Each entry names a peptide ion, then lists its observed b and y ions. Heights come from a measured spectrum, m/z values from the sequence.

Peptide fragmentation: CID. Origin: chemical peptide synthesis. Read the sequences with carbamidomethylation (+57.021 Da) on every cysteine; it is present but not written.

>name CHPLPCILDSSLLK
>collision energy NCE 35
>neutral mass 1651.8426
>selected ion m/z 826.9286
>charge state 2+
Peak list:
298.097: 26 <b2>
395.150: 3 <b3>
439.704: 1 <b7(2+)>
508.234: 12 <b4>
547.345: 10 <y5>
553.760: 2 <b9(2+)>
573.315: 9 <y10(2+)>
597.276: 3 <b10(2+)>
640.792: 1 <b11(2+)>
662.372: 3 <y6>
678.384: 6 <y12(2+)>
697.334: 3 <b12(2+)>
746.913: 3 <y13(2+)>
753.876: 2 <b13(2+)>
765.317: 1 <b6>
775.456: 4 <y7>
878.401: 3 <b7>
888.540: 2 <y8>
991.485: 3 <b8>
1048.571: 2 <y9>
1106.512: 10 <b9>
1145.623: 58 <y10>
1258.708: 4 <y11>
1355.760: 100 <y12>
1393.660: 2 <b12>
1506.744: 4 <b13>
//

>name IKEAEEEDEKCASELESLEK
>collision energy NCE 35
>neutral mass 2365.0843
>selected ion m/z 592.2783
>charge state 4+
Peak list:
242.186: 1 <b2>
276.155: 2 <y2>
303.161: 1 <y5(2+)>
350.679: 5 <b6(2+)>
359.703: 16 <y6(2+)>
371.229: 1 <b3>
389.239: 4 <y3>
401.191: 2 <b10(3+)>
415.201: 8 <b7(2+)>
424.224: 3 <y7(2+)>
442.266: 1 <b4>
454.534: 2 <b11(3+)>
467.740: 3 <y8(2+)>
472.714: 4 <b8(2+)>
476.271: 25 <y4>
478.214: 7 <b12(3+)>
507.224: 12 <b13(3+)>
513.240: 2 <y13(3+)>
537.235: 3 <b9(2+)>
550.238: 17 <b14(3+)>
556.254: 2 <y14(3+)>
571.309: 6 <b5>
583.274: 42 <y10(2+)>
601.283: 1 <b10(2+)>
605.314: 43 <y5>
630.947: 13 <b16(3+)>
647.321: 2 <y11(2+)>
659.958: 5 <b17(3+)>
681.298: 4 <b11(2+)>
697.653: 2 <b18(3+)>
700.351: 4 <b6>
708.976: 2 <y18(3+)>
711.843: 3 <y12(2+)>
716.817: 29 <b12(2+)>
718.398: 31 <y6>
740.667: 8 <b19(3+)>
751.674: 17 <y19(3+)>
760.333: 25 <b13(2+)>
769.356: 11 <y13(2+)>
824.854: 100 <b14(2+)>
829.394: 4 <b7>
833.877: 5 <y14(2+)>
847.441: 11 <y7>
881.396: 14 <b15(2+)>
934.473: 2 <y8>
945.917: 2 <b16(2+)>
989.433: 2 <b17(2+)>
//

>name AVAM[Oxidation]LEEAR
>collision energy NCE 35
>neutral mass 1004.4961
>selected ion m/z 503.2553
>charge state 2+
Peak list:
171.113: 8 <b2>
175.119: 16 <y1>
242.150: 5 <b3>
246.156: 15 <y2>
252.624: 1 <y4(2+)>
375.199: 15 <y3>
382.684: 6 <y6(2+)>
389.185: 9 <b4>
418.203: 100 <y7(2+)>
467.737: 6 <y8(2+)>
617.325: 32 <y5>
631.312: 19 <b6>
760.355: 6 <b7>
764.361: 16 <y6>
831.392: 5 <b8>
835.398: 49 <y7>
//

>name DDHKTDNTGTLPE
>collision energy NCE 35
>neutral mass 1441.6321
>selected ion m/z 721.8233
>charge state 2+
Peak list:
245.113: 51 <y2>
358.197: 6 <y3>
368.120: 2 <b3>
496.215: 4 <b4>
516.266: 2 <y5>
543.228: 1 <b10(2+)>
597.263: 3 <b5>
599.770: 13 <b11(2+)>
606.796: 19 <y11(2+)>
617.314: 2 <y6>
648.297: 8 <b12(2+)>
664.310: 8 <y12(2+)>
712.290: 15 <b6>
731.357: 2 <y7>
826.333: 4 <b7>
927.380: 4 <b8>
947.432: 3 <y9>
984.402: 2 <b9>
1075.527: 5 <y10>
1085.449: 9 <b10>
1198.533: 100 <b11>
//

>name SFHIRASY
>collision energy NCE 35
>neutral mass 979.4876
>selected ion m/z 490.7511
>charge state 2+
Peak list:
182.081: 5 <y1>
235.108: 2 <b2>
269.113: 2 <y2>
321.180: 1 <b5(2+)>
356.698: 3 <b6(2+)>
372.167: 13 <b3>
373.701: 100 <y6(2+)>
400.214: 17 <b7(2+)>
447.235: 5 <y7(2+)>
496.251: 7 <y4>
609.336: 23 <y5>
641.352: 2 <b5>
712.389: 2 <b6>
746.394: 14 <y6>
799.421: 4 <b7>
//

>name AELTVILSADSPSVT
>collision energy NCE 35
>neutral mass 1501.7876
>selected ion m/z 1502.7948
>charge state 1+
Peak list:
514.287: 3 <b5>
627.371: 9 <b6>
740.455: 12 <b7>
763.347: 12 <y8>
827.487: 9 <b8>
876.431: 12 <y9>
898.524: 16 <b9>
989.515: 6 <y10>
1013.551: 23 <b10>
1088.583: 1 <y11>
1100.583: 100 <b11>
1189.631: 3 <y12>
1197.636: 5 <b12>
1284.668: 9 <b13>
1302.715: 1 <y13>
1383.737: 100 <b14>
1431.758: 1 <y14>
//

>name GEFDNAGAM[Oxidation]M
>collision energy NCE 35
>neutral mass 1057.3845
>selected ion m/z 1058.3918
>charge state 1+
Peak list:
297.094: 2 <y2>
334.140: 2 <b3>
368.131: 6 <y3>
425.152: 14 <y4>
449.167: 3 <b4>
496.189: 39 <y5>
563.210: 3 <b5>
610.232: 34 <y6>
634.247: 42 <b6>
691.268: 12 <b7>
725.259: 17 <y7>
762.305: 53 <b8>
872.328: 47 <y8>
909.341: 100 <b9>
//